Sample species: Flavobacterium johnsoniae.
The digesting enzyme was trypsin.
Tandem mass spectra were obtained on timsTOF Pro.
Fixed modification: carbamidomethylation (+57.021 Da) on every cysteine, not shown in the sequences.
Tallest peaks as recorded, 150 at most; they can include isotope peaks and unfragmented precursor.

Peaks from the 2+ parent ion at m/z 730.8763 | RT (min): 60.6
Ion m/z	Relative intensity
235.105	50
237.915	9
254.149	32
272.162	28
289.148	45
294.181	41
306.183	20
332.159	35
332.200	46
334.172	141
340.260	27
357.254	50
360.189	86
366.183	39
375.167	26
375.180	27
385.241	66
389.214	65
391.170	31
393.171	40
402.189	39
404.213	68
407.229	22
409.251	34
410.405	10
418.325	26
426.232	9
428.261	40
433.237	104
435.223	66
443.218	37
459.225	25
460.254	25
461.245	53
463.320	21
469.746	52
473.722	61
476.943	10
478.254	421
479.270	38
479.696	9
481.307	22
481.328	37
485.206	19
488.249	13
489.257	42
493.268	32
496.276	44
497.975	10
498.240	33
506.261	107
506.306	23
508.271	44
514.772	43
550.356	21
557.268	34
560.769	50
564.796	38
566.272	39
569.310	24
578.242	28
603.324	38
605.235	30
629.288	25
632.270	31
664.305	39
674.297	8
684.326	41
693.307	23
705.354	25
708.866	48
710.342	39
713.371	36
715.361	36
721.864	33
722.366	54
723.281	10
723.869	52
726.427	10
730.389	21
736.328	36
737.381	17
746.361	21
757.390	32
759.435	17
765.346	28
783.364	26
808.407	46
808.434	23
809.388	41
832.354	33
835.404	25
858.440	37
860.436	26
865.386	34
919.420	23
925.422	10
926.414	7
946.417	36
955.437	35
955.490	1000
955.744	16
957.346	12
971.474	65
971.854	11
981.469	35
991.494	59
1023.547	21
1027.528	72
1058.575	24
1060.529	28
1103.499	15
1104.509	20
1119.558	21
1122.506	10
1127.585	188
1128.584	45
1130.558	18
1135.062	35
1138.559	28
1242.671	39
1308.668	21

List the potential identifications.
YGLTAPQSFSYVK (very high)

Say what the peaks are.
254.149 -> internal GLT-H2O, 272.162 -> internal GLT, 306.183 -> a3, 334.172 -> b3, 407.229 -> a4, 409.251 -> y3, 435.223 -> b4, 478.254 -> y8++, 485.206 -> internal SFSY, 488.249 -> b5-H2O, 496.276 -> y4, 506.261 -> b5, 603.324 -> b6, 713.371 -> b7-H2O, 721.864 -> precursor-H2O++, 722.366 -> precursor-NH3++, 858.440 -> y7, 955.490 -> y8, 1127.585 -> y10, 1128.584 -> y10 isotope

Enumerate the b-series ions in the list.
b3, b4, b5 and b6.